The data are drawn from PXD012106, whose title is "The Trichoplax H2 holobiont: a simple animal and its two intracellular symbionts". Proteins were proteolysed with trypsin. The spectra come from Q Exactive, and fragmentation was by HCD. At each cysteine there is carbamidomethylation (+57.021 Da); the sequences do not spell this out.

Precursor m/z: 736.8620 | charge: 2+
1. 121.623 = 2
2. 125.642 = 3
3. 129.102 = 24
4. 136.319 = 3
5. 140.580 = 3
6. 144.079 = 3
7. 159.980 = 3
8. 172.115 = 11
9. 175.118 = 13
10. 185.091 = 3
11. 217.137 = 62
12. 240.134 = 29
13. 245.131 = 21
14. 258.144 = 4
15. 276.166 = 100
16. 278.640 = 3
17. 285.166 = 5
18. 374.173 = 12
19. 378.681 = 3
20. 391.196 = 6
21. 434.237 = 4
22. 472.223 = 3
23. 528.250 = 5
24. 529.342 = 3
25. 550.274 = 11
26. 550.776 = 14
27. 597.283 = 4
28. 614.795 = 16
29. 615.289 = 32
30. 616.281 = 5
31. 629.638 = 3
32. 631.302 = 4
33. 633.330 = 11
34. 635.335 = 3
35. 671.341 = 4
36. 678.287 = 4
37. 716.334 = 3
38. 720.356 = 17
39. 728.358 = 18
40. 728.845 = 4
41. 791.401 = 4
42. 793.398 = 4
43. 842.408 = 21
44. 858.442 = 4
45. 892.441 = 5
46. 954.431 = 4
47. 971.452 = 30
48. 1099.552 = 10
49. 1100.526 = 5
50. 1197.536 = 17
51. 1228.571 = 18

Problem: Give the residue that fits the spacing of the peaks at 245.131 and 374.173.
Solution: Taking the difference yields 129.042, in agreement with glutamate (E), residue mass 129.043.

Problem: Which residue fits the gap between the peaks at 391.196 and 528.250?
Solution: A gap of 137.054 fits histidine (H), residue mass 137.059.

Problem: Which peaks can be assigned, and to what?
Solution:
- 175.118: y1
- 276.166: y2
- 391.196: y3
- 528.250: y4
- 615.289: y5
- 728.358: y6
- 842.408: y7
- 971.452: y8
- 1099.552: y9
- 550.274: y9^2
- 1228.571: y10
- 614.795: y10^2
- 671.341: y11^2
- 245.131: b2
- 374.173: b3
- 631.302: b5
- 858.442: b7
- 1197.536: b10
- 597.283: y5-18
- 954.431: y8-17
- 217.137: a2
- 240.134: internal EK-18
- 258.144: internal EK
- 550.776: y9^2 isotope

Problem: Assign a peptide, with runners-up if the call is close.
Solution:
* MIEKENISHDTR - 0.99

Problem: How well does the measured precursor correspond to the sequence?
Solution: With a calculated m/z of 736.8617, the error comes to +0.4 ppm.